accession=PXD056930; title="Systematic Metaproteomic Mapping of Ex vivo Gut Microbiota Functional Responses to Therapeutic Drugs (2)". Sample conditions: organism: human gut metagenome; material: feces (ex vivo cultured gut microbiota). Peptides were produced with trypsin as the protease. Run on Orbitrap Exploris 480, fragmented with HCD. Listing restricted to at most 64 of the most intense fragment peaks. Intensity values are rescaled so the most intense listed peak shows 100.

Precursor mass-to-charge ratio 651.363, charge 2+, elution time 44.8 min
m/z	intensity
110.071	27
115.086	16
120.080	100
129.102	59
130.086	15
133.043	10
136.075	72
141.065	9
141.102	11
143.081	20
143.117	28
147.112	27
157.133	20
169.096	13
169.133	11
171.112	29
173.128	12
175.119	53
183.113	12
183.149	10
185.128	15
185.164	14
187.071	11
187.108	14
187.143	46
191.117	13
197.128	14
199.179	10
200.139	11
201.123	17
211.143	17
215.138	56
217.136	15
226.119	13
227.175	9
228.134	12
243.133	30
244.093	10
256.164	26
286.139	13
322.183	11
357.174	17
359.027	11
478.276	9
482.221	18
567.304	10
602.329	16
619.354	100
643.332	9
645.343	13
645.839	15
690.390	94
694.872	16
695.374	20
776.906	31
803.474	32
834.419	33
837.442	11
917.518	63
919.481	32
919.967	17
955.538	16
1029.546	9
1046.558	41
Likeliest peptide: AALENLAPSIFR
Confidence: confident
Formula: C59H96N16O17 | Calculated mass: 1300.7139 Da | Bond coverage: 8 of 11 | Residues the ladder does not order: P8-I10
Fragment matches:
110.071	27	n/a
115.086	16	a2
120.080	100	immonium F
129.102	59	n/a
130.086	15	n/a
133.043	10	n/a
136.075	72	n/a
141.065	9	n/a
141.102	11	n/a
143.081	20	b2
143.117	28	n/a
147.112	27	n/a
157.133	20	n/a
169.096	13	n/a
169.133	11	n/a
171.112	29	n/a
173.128	12	n/a
175.119	53	y1
183.113	12	n/a
183.149	10	n/a
185.128	15	n/a
185.164	14	n/a
187.071	11	n/a
187.108	14	n/a
187.143	46	n/a
191.117	13	n/a
197.128	14	n/a
199.179	10	n/a
200.139	11	n/a
201.123	17	n/a
211.143	17	n/a
215.138	56	n/a
217.136	15	n/a
226.119	13	n/a
227.175	9	n/a
228.134	12	n/a
243.133	30	n/a
244.093	10	n/a
256.164	26	b3
286.139	13	n/a
322.183	11	y2
357.174	17	internal-LEN
359.027	11	n/a
478.276	9	n/a
482.221	18	b5-NH3
567.304	10	n/a
602.329	16	y5-NH3
619.354	100	y5
643.332	9	n/a
645.343	13	n/a
645.839	15	n/a
690.390	94	y6
694.872	16	n/a
695.374	20	n/a
776.906	31	n/a
803.474	32	y7
834.419	33	n/a
837.442	11	n/a
917.518	63	y8
919.481	32	n/a
919.967	17	n/a
955.538	16	n/a
1029.546	9	n/a
1046.558	41	y9